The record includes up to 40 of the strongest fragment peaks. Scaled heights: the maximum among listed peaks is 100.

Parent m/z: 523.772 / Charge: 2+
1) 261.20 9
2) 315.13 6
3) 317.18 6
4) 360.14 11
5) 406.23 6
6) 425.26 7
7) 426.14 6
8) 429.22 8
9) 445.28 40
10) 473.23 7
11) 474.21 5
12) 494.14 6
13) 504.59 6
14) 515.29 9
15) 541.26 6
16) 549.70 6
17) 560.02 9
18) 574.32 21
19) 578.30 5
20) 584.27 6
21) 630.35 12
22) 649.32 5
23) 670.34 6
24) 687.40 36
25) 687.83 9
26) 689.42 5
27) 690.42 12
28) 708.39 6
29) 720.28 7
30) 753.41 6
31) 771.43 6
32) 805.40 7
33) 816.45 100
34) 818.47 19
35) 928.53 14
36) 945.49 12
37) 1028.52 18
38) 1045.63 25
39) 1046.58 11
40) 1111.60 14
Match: TEELEGQIK [0.99]
Explained intensity: 44%
Cleavages seen: 5 of 8
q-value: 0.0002
Source protein: Early endosome antigen 1 (EEA1, Q15075)
Measured neutral mass: 1045.529 Da
Residues whose order the peaks leave open: G6-K9
Ions assigned:
360.14 b3
445.28 y4
473.23 b4
574.32 y5
687.40 y6
816.45 y7
945.49 y8

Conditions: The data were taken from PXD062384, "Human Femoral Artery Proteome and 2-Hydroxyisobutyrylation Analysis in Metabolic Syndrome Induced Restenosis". Origin (species): Homo sapiens. enzyme=trypsin. Spectra were acquired on timsTOF Pro. Where isotope peaks gave a fragment's charge, it was converted to its singly charged m/z.